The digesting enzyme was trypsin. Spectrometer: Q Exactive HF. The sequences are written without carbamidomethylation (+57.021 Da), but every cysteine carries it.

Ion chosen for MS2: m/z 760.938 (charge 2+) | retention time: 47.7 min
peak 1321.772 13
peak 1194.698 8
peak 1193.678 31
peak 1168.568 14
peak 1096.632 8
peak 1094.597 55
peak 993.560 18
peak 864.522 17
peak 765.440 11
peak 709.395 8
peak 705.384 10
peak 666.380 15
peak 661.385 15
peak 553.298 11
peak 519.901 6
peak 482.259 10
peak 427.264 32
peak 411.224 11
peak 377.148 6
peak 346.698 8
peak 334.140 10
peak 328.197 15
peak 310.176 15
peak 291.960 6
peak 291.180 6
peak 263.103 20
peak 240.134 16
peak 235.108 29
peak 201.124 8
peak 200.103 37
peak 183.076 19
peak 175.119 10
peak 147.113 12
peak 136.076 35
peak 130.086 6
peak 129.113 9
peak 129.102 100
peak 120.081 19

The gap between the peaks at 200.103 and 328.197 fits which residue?
It works out to 128.094, which fits lysine (K) (residue mass 128.095).

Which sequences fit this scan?
AQKVTETVLAAVYK
Reliability: very strong, 99%

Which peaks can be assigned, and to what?
147.113: y1 | 310.176: y2 | 864.522: y8 | 993.560: y9 | 1094.597: y10 | 1193.678: y11 | 1321.772: y12 | 661.385: y12^2 | 200.103: b2 | 328.197: b3 | 427.264: b4 | 129.102: y1-H2O | 130.086: y1-NH3 | 183.076: b2-NH3 | 201.124: int(VT) | 136.076: Y immonium